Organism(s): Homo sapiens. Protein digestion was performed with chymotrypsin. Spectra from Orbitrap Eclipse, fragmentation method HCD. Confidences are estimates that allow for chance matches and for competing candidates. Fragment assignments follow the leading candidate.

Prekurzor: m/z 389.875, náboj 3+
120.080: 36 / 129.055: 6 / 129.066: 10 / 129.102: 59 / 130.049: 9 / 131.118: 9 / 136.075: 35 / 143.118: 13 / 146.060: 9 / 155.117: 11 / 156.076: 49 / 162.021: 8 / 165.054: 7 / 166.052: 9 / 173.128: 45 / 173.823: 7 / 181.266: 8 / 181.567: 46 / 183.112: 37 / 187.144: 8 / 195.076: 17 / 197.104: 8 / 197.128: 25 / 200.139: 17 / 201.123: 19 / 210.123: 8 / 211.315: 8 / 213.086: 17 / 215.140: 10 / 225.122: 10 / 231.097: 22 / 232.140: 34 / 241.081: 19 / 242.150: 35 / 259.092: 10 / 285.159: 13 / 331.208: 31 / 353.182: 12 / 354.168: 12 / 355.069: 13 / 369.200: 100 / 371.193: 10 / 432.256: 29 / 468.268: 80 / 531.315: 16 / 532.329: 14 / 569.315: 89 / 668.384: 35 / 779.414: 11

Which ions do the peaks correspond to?
156.076	y(1)
369.200	y(3)
468.268	y(4)
569.315	y(5)
285.159	y(5)^2+
668.384	y(6)
259.092	b(2)
779.414	y(7)-NH3
241.081	b(2)-H2O
354.168	b(3)-H2O
231.097	a(2)
353.182	internal ELQ-H2O
371.193	internal ELQ

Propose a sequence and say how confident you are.
EELQVTVGRH (confidence 99%)

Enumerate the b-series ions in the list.
b2.